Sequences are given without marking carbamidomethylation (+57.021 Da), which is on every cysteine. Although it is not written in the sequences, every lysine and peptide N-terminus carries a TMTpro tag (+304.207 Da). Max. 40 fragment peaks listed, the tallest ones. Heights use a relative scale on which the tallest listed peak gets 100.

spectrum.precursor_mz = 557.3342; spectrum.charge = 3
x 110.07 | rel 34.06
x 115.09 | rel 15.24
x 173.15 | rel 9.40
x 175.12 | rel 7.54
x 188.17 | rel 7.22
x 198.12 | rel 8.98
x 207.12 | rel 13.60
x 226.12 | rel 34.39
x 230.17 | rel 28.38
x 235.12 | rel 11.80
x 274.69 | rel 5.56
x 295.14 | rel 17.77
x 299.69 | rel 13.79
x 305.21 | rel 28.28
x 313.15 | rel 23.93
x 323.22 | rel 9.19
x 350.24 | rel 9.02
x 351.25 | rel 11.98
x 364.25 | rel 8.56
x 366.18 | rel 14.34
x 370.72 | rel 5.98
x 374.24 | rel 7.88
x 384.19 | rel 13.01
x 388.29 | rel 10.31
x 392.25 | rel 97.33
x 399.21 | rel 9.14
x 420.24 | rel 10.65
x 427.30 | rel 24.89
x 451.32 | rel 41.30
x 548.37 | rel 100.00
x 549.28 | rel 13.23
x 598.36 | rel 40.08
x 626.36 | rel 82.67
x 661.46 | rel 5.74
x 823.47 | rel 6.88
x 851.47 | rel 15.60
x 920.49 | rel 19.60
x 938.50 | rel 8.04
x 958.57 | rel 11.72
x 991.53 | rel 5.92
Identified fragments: {"451.32": "y_1", "548.37": "y_2", "274.69": "y_2++", "661.46": "y_3", "392.25": "b_1", "626.36": "b_3", "851.47": "b_5", "938.50": "b_6", "920.49": "b_6-H2O", "991.53": "b_7-H2O", "364.25": "a_1", "598.36": "a_3", "823.47": "a_5", "198.12": "int PQ-CO", "207.12": "int PH-CO", "226.12": "int PQ", "235.12": "int PH", "295.14": "int PQS-H2O", "313.15": "int PQS", "384.19": "int PQSA", "110.07": "immonium H", "305.21": "whole tag"}
Peptide matches:
  SPHPQSALPK (near certain)
PTMs: only the fixed ones
Chemical formula: C63[13C]14H126N16[15N]4O20
Calculated mass: 1668.9808 Da
Precursor mass error: -0.0 ppm
Cleavages seen: 7 of 9
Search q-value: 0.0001
Protein: Myb-binding protein 1A (Mybbp1a, Q7TPV4)
Residues: 1303-1312
Measured neutral mass: 1668.981 Da
Order not shown by the fragments: P2-H3, P4-Q5

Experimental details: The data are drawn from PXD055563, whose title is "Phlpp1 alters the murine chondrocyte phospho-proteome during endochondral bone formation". Taxon: Mus musculus. The sample: material: chondrocytes; extract: total protein (unenriched); fraction: 08. The peptides come from proteins digested with trypsin. Instrument used: Orbitrap Fusion Lumos.